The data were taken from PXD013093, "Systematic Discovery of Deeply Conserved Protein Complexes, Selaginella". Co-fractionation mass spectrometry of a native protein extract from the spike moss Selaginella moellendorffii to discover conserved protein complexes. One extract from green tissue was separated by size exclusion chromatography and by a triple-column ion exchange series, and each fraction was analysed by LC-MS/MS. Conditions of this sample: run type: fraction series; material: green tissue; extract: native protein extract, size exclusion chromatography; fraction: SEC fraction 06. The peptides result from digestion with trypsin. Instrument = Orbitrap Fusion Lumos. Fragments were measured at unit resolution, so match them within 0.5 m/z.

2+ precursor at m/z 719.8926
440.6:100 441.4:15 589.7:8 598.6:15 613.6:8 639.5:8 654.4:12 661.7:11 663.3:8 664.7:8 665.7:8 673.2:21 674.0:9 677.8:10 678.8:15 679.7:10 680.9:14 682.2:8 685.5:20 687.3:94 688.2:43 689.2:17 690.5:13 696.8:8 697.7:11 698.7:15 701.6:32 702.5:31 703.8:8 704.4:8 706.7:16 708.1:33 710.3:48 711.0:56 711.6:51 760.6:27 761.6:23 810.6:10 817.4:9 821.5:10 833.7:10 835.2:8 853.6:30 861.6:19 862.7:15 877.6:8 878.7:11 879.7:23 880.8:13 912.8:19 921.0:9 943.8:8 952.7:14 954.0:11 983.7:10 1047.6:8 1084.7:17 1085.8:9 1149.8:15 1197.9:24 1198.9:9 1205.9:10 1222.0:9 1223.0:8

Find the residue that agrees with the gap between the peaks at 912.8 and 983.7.
gap=70.9; residue=alanine (A); residue mass=71.0

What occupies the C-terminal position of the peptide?
Lysine, written K.

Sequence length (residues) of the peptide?
The peptide has 13 residues.

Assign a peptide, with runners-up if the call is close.
LQLTASSEIVYSK [99%]

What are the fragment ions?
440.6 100 none
441.4 15 none
589.7 8 none
598.6 15 none
613.6 8 none
639.5 8 none
654.4 12 none
661.7 11 none
663.3 8 none
664.7 8 none
665.7 8 none
673.2 21 none
674.0 9 none
677.8 10 none
678.8 15 none
679.7 10 none
680.9 14 none
682.2 8 none
685.5 20 none
687.3 94 none
688.2 43 none
689.2 17 none
690.5 13 none
696.8 8 none
697.7 11 none
698.7 15 none
701.6 32 b(7)
702.5 31 none
703.8 8 none
704.4 8 none
706.7 16 none
708.1 33 none
710.3 48 none
711.0 56 parent-18^2
711.6 51 none
760.6 27 none
761.6 23 none
810.6 10 none
817.4 9 none
821.5 10 none
833.7 10 none
835.2 8 none
853.6 30 none
861.6 19 none
862.7 15 none
877.6 8 none
878.7 11 none
879.7 23 none
880.8 13 none
912.8 19 y(8)
921.0 9 none
943.8 8 b(9)
952.7 14 none
954.0 11 none
983.7 10 y(9)
1047.6 8 none
1084.7 17 y(10)
1085.8 9 y(10) isotope
1149.8 15 none
1197.9 24 y(11)
1198.9 9 y(11) isotope
1205.9 10 b(11)
1222.0 9 none
1223.0 8 none

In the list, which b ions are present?
b7, b9 and b11.

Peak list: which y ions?
y8, y9, y10 and y11.

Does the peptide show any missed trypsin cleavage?
None were missed.